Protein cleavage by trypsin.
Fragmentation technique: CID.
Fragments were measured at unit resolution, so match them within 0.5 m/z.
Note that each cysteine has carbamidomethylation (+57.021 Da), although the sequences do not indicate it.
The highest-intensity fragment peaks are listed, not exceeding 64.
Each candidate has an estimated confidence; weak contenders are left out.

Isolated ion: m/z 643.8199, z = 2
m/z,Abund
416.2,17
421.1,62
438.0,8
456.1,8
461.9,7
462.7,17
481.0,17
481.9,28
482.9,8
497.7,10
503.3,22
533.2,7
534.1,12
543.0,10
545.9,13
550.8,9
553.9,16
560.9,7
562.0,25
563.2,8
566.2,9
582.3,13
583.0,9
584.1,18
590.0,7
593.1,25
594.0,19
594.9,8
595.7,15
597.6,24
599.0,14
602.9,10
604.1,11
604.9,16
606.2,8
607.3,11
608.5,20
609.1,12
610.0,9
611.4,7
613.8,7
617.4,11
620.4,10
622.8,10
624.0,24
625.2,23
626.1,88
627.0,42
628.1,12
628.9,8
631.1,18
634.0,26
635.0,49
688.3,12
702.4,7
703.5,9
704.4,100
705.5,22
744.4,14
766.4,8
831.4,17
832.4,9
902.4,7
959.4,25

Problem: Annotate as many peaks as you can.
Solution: 416.2 (y4) | 503.3 (y5 +S) | 744.4 (y7 +LQ) | 831.4 (y8 +S) | 902.4 (y9 +A) | 959.4 (y10 +G) | 456.1 (b5) | 766.4 (b8-H2O) | 635.0 (prec-H2O++) | 832.4 (y8 M+1)

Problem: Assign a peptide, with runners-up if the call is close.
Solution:
#1 TPEGASLQSPSGR	99%

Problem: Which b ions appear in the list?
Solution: b5.

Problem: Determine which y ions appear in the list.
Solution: y4, y5, y7, y8, y9 and y10.

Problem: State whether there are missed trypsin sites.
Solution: No.